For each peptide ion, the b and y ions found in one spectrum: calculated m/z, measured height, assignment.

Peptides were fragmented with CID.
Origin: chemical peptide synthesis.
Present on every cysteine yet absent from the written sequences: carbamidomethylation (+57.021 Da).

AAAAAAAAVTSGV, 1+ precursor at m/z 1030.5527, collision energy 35
356.193  4 "b5", 427.230  8 "b6", 498.267  16 "b7", 569.304  32 "b8"
604.330  3 "y7", 668.373  100 "b9", 675.367  2 "y8", 769.420  57 "b10"
817.441  1 "y10", 856.452  26 "b11", 888.479  2 "y11", 913.474  30 "b12"

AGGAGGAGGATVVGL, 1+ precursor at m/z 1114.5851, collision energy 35
442.204  2 "b7", 556.247  3 "b9", 627.284  9 "b10", 673.388  8 "y8"
728.332  9 "b11", 744.425  3 "y9", 801.446  3 "y10", 827.401  47 "b12"
858.468  9 "y11", 926.469  100 "b13", 929.505  3 "y12", 983.490  19 "b14"
986.527  11 "y13"

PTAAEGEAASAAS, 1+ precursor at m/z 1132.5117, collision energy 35
341.182  2 "b4", 527.246  9 "b6", 606.273  3 "y7", 656.289  21 "b7"
663.294  3 "y8", 727.326  20 "b8", 792.337  6 "y9", 798.363  34 "b9"
863.374  4 "y10", 885.395  24 "b10", 934.411  5 "y11", 956.432  39 "b11"
1027.469  100 "b12", 1035.459  9 "y12"

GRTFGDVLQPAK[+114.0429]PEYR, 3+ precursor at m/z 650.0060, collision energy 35
338.182  9 "y2", 367.185  4 "b7²⁺", 403.711  3 "y5²⁺", 423.727  11 "b8²⁺"
487.756  74 "y7²⁺", 536.283  1 "b10²⁺", 551.786  3 "y8²⁺", 564.278  29 "y4"
571.801  2 "b11²⁺", 608.328  2 "y9²⁺", 634.294  8 "b6", 692.870  12 "b12²⁺"
733.363  26 "b7", 805.918  4 "b14²⁺", 806.416  8 "y5", 846.447  18 "b8"
877.453  3 "y6", 887.450  2 "b15²⁺", 974.505  100 "y7", 1102.564  3 "y8"
1142.595  1 "b11"